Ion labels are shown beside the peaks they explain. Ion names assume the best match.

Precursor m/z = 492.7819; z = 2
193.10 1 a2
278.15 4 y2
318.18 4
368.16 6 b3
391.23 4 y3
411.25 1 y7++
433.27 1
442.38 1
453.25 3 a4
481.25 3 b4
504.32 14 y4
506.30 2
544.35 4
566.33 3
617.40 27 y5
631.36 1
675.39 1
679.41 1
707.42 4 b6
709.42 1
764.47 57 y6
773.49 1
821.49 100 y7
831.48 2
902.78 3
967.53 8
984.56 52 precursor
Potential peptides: {"YGFLLLMK": 0.95}
Formula: C49H77N9O10S | Explained intensity: 89% | Bond coverage: 6 of 7

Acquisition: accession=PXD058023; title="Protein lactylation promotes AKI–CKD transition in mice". The sample analysed here came from Mus musculus. Digestion: trypsin. Instrument: timsTOF Pro. Peaks come from MaxQuant's processed lists, in which most multiply charged fragments are given as 1+.